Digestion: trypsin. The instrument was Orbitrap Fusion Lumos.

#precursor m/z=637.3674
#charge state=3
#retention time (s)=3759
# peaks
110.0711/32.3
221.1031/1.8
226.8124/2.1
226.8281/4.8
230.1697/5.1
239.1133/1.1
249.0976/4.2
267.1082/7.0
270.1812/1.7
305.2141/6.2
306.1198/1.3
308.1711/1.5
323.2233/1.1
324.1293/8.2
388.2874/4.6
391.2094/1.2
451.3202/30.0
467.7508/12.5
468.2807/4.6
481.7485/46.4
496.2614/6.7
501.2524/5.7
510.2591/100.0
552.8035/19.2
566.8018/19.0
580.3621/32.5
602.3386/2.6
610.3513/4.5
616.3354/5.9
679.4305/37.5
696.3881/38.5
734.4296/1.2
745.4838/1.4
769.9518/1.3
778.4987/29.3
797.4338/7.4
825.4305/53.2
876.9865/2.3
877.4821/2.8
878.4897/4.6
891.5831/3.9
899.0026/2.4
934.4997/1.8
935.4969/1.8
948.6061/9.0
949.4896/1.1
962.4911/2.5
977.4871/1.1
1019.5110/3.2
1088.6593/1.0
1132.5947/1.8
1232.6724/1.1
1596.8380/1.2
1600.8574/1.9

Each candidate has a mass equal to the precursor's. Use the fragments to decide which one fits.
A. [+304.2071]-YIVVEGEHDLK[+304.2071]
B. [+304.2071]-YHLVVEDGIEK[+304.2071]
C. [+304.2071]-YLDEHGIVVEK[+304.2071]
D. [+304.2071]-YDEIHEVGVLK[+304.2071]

Choice C ([+304.2071]-YLDEHGIVVEK[+304.2071]). Tally of matched b and y ions: 4 for A, 3 for B, 16 for C and 6 for D.

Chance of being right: 99%
Fragment matches: immonium H (110.0711) | EH-CO internal (239.1133) | EH-H2O internal (249.0976) | EH internal (267.1082) | GIV internal (270.1812) | intact tag (305.2141) | EHG-H2O internal (306.1198) | HGI internal (308.1711) | EHG internal (324.1293) | y1+ (451.3202) | b1+ (468.2807) | b5++ (481.7485) | b6-H2O++ (501.2524) | b6++ (510.2591) | b7++ (566.8018) | y2+ (580.3621) | b8++ (616.3354) | y3+ (679.4305) | b3+ (696.3881) | y4+ (778.4987) | a4+ (797.4338) | b4+ (825.4305) | y5+ (891.5831) | a5+ (934.4997) | a5+ 13C (935.4969) | y6+ (948.6061) | b5+ (962.4911) | b6+ (1019.5110) | b7+ (1132.5947)